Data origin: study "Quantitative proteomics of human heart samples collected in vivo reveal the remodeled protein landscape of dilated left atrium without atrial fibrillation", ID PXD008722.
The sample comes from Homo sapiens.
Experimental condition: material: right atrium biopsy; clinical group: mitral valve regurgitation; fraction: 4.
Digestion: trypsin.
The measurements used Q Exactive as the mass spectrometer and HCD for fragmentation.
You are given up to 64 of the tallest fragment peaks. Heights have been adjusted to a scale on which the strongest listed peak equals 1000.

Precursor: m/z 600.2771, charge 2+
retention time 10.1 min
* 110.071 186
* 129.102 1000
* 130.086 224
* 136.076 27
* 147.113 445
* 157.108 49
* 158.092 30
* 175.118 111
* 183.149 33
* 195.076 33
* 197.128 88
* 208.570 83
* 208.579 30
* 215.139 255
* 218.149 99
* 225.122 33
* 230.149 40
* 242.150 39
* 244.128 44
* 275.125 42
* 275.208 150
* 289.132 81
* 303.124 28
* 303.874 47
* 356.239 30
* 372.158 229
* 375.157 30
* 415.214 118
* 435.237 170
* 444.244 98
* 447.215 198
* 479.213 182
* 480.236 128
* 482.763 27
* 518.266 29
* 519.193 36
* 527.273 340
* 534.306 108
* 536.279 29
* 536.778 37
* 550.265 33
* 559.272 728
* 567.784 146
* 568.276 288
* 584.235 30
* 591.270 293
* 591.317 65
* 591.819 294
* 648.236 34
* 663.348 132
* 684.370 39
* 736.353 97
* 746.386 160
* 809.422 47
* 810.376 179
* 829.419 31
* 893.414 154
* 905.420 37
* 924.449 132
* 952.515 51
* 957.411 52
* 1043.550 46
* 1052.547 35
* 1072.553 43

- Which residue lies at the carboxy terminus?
  Lysine, symbol K.

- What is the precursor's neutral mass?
  1198.540 Da, which is the difference m/z − 1.00728 multiplied by 2.

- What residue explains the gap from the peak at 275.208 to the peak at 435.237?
  The interval measures 160.029 and matches cysteine (C) with carbamidomethylation, residue mass 160.031.

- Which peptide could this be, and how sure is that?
  ELM(+15.99)M(+15.99)EVC(+57.02)KK [confident, 99%]

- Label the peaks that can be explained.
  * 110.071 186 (unassigned)
* 129.102 1000 (y1-H2O+)
* 130.086 224 (y1-NH3+)
* 136.076 27 (unassigned)
* 147.113 445 (y1+)
* 157.108 49 (unassigned)
* 158.092 30 (unassigned)
* 175.118 111 (unassigned)
* 183.149 33 (unassigned)
* 195.076 33 (unassigned)
* 197.128 88 (unassigned)
* 208.570 83 (unassigned)
* 208.579 30 (unassigned)
* 215.139 255 (a2+)
* 218.149 99 (unassigned)
* 225.122 33 (b2-H2O+)
* 230.149 40 (unassigned)
* 242.150 39 (unassigned)
* 244.128 44 (unassigned)
* 275.125 42 (unassigned)
* 275.208 150 (y2+)
* 289.132 81 (unassigned)
* 303.124 28 (unassigned)
* 303.874 47 (unassigned)
* 356.239 30 (unassigned)
* 372.158 229 (b3-H2O+)
* 375.157 30 (unassigned)
* 415.214 118 (unassigned)
* 435.237 170 (y3+)
* 444.244 98 (unassigned)
* 447.215 198 (y7-CH4SO++)
* 479.213 182 (y7++)
* 480.236 128 (unassigned)
* 482.763 27 (unassigned)
* 518.266 29 (unassigned)
* 519.193 36 (b4-H2O+)
* 527.273 340 (unassigned)
* 534.306 108 (y4+)
* 536.279 29 (unassigned)
* 536.778 37 (unassigned)
* 550.265 33 (unassigned)
* 559.272 728 (unassigned)
* 567.784 146 (unassigned)
* 568.276 288 (precursor-CH4SO++)
* 584.235 30 (unassigned)
* 591.270 293 (precursor-H2O++)
* 591.317 65 (unassigned)
* 591.819 294 (unassigned)
* 648.236 34 (b5-H2O+)
* 663.348 132 (y5+)
* 684.370 39 (unassigned)
* 736.353 97 (unassigned)
* 746.386 160 (y6-CH4SO+)
* 809.422 47 (unassigned)
* 810.376 179 (y6+)
* 829.419 31 (unassigned)
* 893.414 154 (y7-CH4SO+)
* 905.420 37 (unassigned)
* 924.449 132 (unassigned)
* 952.515 51 (unassigned)
* 957.411 52 (y7+)
* 1043.550 46 (unassigned)
* 1052.547 35 (unassigned)
* 1072.553 43 (unassigned)

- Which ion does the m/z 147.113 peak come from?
  The signal at m/z 147.113 corresponds to y1+, namely the last residue (K), charge 1+.

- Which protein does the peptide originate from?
  Myomesin-1 (MYOM1, P52179), residues 1450 to 1458.